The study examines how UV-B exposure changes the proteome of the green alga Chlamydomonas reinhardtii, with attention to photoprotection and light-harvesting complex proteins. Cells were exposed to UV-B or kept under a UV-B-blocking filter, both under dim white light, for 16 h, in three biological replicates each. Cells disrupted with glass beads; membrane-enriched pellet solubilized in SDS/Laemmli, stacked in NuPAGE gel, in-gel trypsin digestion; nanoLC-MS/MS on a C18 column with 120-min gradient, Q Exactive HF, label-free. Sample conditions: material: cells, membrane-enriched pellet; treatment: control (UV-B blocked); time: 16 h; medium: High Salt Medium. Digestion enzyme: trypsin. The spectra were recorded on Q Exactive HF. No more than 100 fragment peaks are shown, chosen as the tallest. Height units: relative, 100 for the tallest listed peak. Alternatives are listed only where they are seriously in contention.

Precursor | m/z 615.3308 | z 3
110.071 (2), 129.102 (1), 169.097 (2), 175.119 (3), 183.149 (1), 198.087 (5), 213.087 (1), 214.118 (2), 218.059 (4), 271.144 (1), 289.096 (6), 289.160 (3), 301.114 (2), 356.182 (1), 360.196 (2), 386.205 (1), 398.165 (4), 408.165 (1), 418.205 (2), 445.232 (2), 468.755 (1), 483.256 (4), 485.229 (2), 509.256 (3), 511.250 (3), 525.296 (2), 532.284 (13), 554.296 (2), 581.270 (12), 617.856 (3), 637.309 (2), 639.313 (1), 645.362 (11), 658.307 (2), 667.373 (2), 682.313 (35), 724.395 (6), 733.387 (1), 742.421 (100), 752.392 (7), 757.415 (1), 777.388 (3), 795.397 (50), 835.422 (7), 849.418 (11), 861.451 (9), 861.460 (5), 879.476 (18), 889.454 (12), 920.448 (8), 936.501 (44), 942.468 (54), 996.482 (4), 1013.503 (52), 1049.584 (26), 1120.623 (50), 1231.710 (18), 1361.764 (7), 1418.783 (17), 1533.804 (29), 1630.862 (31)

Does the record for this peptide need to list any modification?
Yes, list deamidation on N4.

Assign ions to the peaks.
175.119 y1 +R, 532.284 y6, 645.362 y7 +L, 742.421 y8 +P, 879.476 y9 +H, 936.501 y10 +G, 468.755 y10^2, 1049.584 y11 +L, 525.296 y11^2, 1120.623 y12 +A, 1361.764 y15 +GAI, 1418.783 y16 +G, 1533.804 y17 +N(+0.98), 1630.862 y18 +P, 214.118 b2 +VN, 795.397 b9, 861.460 y9-18, 777.388 b9-18, 213.087 internal-PN(+0.98), 301.114 internal-N(+0.98)GGA, 398.165 internal-PN(+0.98)GGA, 511.250 internal-PN(+0.98)GGAI, 110.071 Imm-H

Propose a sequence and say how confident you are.
VNPN(+0.98)GGAIALGHPLGATGAR (confidence 0.95)

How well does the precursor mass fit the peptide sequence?
Computed m/z 615.3306, giving +0.3 ppm error.

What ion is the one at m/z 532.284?
The ion observed at m/z 532.284 is y6. It represents the last 6 residues (GATGAR), charge 1+.